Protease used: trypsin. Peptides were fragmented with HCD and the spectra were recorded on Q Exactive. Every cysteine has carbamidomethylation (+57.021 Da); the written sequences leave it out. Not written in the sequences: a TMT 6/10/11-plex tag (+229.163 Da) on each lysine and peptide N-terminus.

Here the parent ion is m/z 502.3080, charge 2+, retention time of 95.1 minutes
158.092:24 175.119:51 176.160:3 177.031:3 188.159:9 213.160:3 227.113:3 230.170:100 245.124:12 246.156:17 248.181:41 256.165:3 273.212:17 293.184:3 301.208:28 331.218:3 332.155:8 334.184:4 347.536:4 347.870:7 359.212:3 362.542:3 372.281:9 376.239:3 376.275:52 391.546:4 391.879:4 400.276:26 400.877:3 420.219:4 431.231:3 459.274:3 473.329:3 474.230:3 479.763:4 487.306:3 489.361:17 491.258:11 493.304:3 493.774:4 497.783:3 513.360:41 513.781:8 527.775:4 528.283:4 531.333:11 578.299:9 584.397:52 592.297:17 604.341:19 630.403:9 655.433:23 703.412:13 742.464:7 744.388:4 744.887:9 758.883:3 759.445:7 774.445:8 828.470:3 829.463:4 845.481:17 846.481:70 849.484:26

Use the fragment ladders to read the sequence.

Precursor record: m/z 502.3080 | charge 2+ | neutral mass 1002.601 Da.

y series from the C-terminal end, starting value H2O + H+ (19.018):
y1 175.119: +156.101 = R
y(n) 420.219: +245.100 = a gap that could be M + N
y(n) 491.258: +71.039 = A
y(n) 604.341: +113.083 = L/I
y(n) 703.412: +99.071 = V
Mass difference, last y ion to MH+: 300.20 = A with the terminal +229.16

In the b series, reading runs from the N-terminus and begins at a proton (1.007):
b1 301.208: +300.201 = A with the terminal +229.16
b2 400.276: +99.068 = V
b3 513.360: +113.084 = L/I
b4 584.397: +71.037 = A
b5 655.433: +71.036 = A
b6 742.464: +87.031 = S
How far from the last b ion to MH+ minus water? 243.13 = a gap that could be R + S

Joining the ladders at b 742.464 and y 175.119: 87.03 = S

The peptide that matches is AVLAASSR, with a calculated mass of 1002.602 Da. Note that the steps do not separate L from I.

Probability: 99%
Labelled peaks: y1-NH3+ at 158.092 | y1+ at 175.119 | whole tag at 230.170 | y2-NH3+ at 245.124 | int LAA at 256.165 | a1+ at 273.212 | b1+ at 301.208 | y3-NH3+ at 332.155 | a2+ at 372.281 | b2+ at 400.276 | y4+ at 420.219 | y5-NH3+ at 474.230 | y5+ at 491.258 | p-H2O++ at 493.304 | b3+ at 513.360 | b4+ at 584.397 | y6+ at 604.341 | b5+ at 655.433 | y7+ at 703.412 | b6+ at 742.464